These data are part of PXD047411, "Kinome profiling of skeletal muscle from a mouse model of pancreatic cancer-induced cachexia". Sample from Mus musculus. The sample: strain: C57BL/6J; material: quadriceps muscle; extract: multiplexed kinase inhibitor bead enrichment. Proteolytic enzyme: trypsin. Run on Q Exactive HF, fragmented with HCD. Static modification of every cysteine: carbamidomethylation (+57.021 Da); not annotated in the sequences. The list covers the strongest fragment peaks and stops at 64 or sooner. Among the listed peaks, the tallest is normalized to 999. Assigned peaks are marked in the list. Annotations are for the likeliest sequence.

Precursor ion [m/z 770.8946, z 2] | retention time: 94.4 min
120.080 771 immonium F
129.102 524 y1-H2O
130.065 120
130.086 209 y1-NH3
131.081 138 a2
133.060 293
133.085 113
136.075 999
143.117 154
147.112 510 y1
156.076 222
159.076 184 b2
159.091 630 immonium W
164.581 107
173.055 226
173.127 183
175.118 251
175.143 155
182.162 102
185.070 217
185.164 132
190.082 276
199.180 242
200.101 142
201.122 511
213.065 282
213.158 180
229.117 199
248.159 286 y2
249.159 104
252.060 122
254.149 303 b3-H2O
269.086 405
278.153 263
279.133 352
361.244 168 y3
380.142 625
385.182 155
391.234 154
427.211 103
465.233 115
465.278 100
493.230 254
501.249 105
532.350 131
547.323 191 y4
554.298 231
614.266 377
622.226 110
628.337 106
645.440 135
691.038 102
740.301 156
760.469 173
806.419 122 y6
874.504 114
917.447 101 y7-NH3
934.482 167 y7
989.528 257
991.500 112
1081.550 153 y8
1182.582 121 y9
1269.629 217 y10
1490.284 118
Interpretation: ASLSTFQQMWITK
P(correct): 0.99
Not ruled out: none
PTMs: none | Theoretical neutral mass: 1539.7755 Da | Mass error: -0.6 ppm | Matched intensity: 32% | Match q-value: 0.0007 | Source protein: Actin, alpha skeletal muscle (Acta1, P68134) | Protein positions: 349-361 | Species: Mus musculus | Cleavage: one end was not made by the enzyme | Order not fixed by the main ion series: A1-S2, Q8-M9